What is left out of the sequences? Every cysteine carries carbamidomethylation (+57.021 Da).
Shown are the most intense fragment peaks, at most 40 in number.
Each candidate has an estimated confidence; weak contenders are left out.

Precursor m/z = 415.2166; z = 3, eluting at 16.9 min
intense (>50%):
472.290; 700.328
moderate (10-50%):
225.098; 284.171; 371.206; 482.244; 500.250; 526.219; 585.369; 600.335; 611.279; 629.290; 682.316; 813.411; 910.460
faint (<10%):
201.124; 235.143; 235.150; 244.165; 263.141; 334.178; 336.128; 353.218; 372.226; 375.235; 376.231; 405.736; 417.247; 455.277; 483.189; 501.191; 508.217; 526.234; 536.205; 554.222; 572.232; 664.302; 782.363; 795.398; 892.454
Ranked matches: {"VYAPIAEESHK": 0.99}
Mods: none
Chemical formula: C56H86N14O18
Mass error: +2.8 ppm
Explained intensity: 62%
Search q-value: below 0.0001
Source protein: Aminotransferase, class III (BruAb1_0186, Q57FI7)
Precursor neutral mass: 1242.628 Da
Peak assignments: internal-SH 225.10, a2 235.14, b2 263.14, y2 284.17, b3 334.18, internal-APIA 353.22, y3 371.21, y4-H2O 482.24, y4 500.25, y5-H2O 611.28, y5 629.29, y6-H2O 682.32, y6 700.33, y7-H2O 795.40, y7 813.41, y8-H2O 892.45, y8 910.46

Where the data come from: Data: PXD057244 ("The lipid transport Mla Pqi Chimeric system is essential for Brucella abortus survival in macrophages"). Biological source: Brucella abortus. Sample conditions: material: cell lysate; extract: Strep-tag affinity pull-down of MpcA (MagStrep XT beads). Proteins were proteolysed with trypsin. Acquired on timsTOF Pro.